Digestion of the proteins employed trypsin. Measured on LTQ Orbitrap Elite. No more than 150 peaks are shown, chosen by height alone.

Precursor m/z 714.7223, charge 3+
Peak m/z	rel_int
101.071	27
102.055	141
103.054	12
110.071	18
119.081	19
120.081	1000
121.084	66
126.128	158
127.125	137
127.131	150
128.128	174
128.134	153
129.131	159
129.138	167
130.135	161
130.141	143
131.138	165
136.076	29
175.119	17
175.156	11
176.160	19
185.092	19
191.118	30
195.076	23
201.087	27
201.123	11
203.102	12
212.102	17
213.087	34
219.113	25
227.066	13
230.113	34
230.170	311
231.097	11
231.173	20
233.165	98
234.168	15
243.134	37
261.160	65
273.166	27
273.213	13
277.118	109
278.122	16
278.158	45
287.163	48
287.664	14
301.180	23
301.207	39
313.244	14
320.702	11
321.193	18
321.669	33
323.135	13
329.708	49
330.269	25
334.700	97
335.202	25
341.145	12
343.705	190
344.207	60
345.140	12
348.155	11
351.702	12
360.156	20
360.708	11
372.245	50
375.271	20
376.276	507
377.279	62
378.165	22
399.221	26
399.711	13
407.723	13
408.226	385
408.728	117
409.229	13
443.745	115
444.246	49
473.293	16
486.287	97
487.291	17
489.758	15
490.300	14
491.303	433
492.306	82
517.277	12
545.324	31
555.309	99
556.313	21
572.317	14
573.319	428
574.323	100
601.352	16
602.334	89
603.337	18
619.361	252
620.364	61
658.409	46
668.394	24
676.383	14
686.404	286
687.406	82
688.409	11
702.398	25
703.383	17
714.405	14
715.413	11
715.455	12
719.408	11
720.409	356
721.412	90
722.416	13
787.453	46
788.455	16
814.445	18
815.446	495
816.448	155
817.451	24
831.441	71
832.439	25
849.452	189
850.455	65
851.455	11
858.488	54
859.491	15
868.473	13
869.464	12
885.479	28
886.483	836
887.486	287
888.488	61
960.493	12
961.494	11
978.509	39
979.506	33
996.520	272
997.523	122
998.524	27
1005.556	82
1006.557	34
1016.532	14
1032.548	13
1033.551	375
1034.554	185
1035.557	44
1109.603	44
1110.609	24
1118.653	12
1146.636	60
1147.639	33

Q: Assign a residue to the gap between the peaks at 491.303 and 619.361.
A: They sit 128.058 apart, and that matches glutamine (Q) (residue mass 128.059).

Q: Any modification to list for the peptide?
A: Yes, the peptide carries a TMT 6/10/11-plex tag on the N-terminus and a TMT 6/10/11-plex tag on K15.

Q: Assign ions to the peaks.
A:
ion	m/z
y1	376.276
y2	491.303
y3	619.361
y4	720.409
y4++	360.708
y5	849.452
y6	996.520
y7	1109.603
y7++	555.309
b1	301.207
b2	372.245
b3	486.287
b4	573.319
b5	686.404
b6	815.446
b7	886.483
b8	1033.551
b9	1146.636
y2-H2O	473.293
y3-H2O	601.352
y3-NH3	602.334
y3-H2O++	301.180
y4-H2O	702.398
y4-NH3	703.383
y4-H2O++	351.702
y5-H2O	831.441
y6-H2O	978.509
y6-H2O++	489.758
b5-H2O	668.394
b7-H2O	868.473
b7-NH3	869.464
b8-NH3	1016.532
a1	273.213
a4	545.324
a5	658.409
a6	787.453
a7	858.488
a8	1005.556
internal AF-CO	191.118
internal EA	201.087
internal SL	201.123
internal ET-CO	203.102
internal TQ-H2O	212.102
internal ET-H2O	213.087
internal AF	219.113
internal TQ	230.113
internal ET	231.097
internal FI-CO	233.165
internal LE	243.134
internal FI	261.160
internal FE	277.118
internal TQD	345.140
internal EAF	348.155
internal FET-H2O	360.156
internal FET	378.165
internal FIF	408.226
immonium Q	101.071
immonium E	102.055
immonium F	120.081
whole tag	230.170
reporter	126.128
reporter	127.125
reporter	127.131
reporter	128.128
reporter	128.134
reporter	129.131
reporter	129.138
reporter	130.135
reporter	130.141
reporter	131.138
immonium F iso1	121.084
whole tag iso1	231.173
internal FI-CO iso1	234.168
internal FE iso1	278.122
y1 iso1	377.279
internal FIF iso1	409.229
b3 iso1	487.291
y2 iso1	492.306
b4 iso1	574.323
y3-NH3 iso1	603.337
y3 iso1	620.364
b5 iso1	687.406
b5 iso2	688.409
y4 iso1	721.412
y4 iso2	722.416
a6 iso1	788.455
b6 iso1	816.448
b6 iso2	817.451
y5-H2O iso1	832.439
y5 iso1	850.455
y5 iso2	851.455
a7 iso1	859.491
b7 iso1	887.486
b7 iso2	888.488
y6-H2O iso1	979.506
y6 iso1	997.523
y6 iso2	998.524
a8 iso1	1006.557
b8 iso1	1034.554
b8 iso2	1035.557
y7 iso1	1110.609
b9 iso1	1147.639

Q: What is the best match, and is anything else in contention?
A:
#1 (tmt)-AANSLEAFIFETQDK(tmt) - 99%

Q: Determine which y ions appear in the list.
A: y1, y2, y3, y4, y5, y6 and y7.

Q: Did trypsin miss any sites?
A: No missed sites.

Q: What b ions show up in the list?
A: b1, b2, b3, b4, b5, b6, b7, b8 and b9.

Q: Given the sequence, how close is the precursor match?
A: +1.9 ppm, based on a calculated m/z of 714.7210.